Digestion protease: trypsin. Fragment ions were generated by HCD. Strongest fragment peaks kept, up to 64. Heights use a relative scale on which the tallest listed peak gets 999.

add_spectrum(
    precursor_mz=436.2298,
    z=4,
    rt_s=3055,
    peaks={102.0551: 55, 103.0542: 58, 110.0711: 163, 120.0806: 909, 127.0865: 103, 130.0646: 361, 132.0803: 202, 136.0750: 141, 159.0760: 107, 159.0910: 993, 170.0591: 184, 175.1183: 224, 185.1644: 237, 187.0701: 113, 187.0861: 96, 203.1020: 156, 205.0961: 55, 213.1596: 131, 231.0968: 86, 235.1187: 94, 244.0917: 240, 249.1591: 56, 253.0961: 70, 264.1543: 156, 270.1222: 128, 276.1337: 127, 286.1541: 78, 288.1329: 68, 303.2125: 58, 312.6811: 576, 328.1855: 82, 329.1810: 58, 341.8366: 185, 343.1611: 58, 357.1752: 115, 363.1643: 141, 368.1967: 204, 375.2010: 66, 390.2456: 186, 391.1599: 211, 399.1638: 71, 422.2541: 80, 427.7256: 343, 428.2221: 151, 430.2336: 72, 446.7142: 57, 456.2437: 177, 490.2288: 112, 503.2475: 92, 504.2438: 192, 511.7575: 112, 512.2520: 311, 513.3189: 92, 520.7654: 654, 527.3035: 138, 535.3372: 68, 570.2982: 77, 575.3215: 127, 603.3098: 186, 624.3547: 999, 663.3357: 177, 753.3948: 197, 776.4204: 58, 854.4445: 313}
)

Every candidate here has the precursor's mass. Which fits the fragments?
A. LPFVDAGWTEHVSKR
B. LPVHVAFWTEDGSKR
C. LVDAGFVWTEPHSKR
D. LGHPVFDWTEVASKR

C, namely LVDAGFVWTEPHSKR.

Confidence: very strong
Ions assigned: 102.0551 imm(E) | 110.0711 imm(H) | 120.0806 imm(F) | 159.0760 int. DA-CO | 159.0910 imm(W) | 175.1183 y1 | 185.1644 a2 | 187.0701 int. DA | 203.1020 int. TE-CO | 205.0961 int. GF | 213.1596 b2 | 231.0968 int. TE | 235.1187 int. PH | 244.0917 int. DAG | 264.1543 y4^2+ | 270.1222 int. WT-H2O | 276.1337 int. AGF | 286.1541 int. VW | 288.1329 int. WT | 303.2125 y2 | 312.6811 y5^2+ | 328.1855 b3 | 343.1611 int. VDAG | 368.1967 y6-H2O^2+ | 375.2010 int. AGFV | 390.2456 y3 | 391.1599 int. DAGF | 427.7256 y7^2+ | 456.2437 b5 | 511.7575 y8-H2O^2+ | 512.2520 y8-NH3^2+ | 520.7654 y8^2+ | 527.3035 y4 | 570.2982 y9^2+ | 603.3098 b6 | 624.3547 y5 | 663.3357 y11-H2O^2+ | 753.3948 y6 | 854.4445 y7